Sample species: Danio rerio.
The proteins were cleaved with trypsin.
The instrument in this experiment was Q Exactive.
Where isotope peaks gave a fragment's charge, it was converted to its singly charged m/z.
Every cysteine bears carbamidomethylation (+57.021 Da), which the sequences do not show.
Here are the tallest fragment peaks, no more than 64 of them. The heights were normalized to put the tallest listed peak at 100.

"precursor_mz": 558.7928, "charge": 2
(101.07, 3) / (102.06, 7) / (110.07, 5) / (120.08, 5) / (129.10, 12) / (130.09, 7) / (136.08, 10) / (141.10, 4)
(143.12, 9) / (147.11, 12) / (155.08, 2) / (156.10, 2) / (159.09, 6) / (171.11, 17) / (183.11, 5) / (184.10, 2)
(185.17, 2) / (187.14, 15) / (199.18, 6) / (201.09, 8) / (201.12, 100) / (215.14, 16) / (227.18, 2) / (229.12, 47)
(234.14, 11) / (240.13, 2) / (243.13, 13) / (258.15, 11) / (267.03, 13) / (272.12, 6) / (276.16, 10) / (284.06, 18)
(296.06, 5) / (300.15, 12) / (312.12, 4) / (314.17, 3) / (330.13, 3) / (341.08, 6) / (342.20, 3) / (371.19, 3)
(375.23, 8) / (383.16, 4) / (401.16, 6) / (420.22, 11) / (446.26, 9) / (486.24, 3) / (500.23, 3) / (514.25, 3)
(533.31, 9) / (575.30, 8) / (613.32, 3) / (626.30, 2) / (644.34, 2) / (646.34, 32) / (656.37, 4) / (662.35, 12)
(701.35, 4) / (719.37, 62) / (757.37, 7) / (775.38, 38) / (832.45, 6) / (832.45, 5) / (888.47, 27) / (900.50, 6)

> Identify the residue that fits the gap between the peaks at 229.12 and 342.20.
The spacing of 113.08 matches leucine or isoleucine (L/I), whose residue mass is 113.08.

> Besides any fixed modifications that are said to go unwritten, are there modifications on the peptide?
Negative.

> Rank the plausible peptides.
DLLEAEAVEK
Conf.: very strong

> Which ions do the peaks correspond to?
E immonium 102.06
y1-18 129.10
y1-17 130.09
internal-AV-28 143.12
y1 147.11
internal-AV 171.11
internal-LL-28 199.18
internal-EA 201.09
a2 201.12
internal-LE-28 215.14
internal-LL 227.18
b2 229.12
internal-LE 243.13
y2-18 258.15
internal-AEA 272.12
y2 276.16
internal-EAV 300.15
internal-EAE-18 312.12
internal-LEA 314.17
internal-EAE 330.13
b3 342.20
internal-AEAV 371.19
y3 375.23
internal-EAEA 401.16
y4 446.26
y5 575.30
y6 646.34
y7-18 757.37
y7 775.38
y8 888.47

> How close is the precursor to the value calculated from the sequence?
0.0 ppm, based on a calculated m/z of 558.7928.